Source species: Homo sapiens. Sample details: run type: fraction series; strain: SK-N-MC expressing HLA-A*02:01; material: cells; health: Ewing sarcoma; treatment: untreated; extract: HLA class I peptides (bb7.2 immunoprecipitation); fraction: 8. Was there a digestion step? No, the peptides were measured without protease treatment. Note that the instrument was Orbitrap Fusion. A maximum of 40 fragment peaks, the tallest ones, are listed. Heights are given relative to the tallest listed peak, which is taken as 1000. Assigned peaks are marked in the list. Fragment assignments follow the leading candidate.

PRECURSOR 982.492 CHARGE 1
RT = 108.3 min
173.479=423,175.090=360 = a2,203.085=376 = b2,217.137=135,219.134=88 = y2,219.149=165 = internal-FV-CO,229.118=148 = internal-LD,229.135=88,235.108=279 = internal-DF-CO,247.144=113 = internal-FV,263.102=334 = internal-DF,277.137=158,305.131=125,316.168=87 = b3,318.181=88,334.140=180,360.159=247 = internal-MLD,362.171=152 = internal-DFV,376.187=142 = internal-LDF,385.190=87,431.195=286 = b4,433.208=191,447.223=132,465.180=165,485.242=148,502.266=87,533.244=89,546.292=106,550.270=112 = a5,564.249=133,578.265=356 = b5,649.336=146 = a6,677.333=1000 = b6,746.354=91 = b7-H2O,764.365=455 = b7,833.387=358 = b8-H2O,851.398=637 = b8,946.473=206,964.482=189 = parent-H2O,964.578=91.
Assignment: AMLDFVSSL 99%
PTMs: none; Elemental formula: C44H71N9O14S; Monoisotopic mass: 981.4841 Da; Matched intensity: 70%; Protein: FIGNL1-interacting regulator of recombination and mitosis (FIRRM, Q9NSG2); Taxon: Homo sapiens; Observed mass: 981.485 Da; Residues the ladder does not order: A1-M2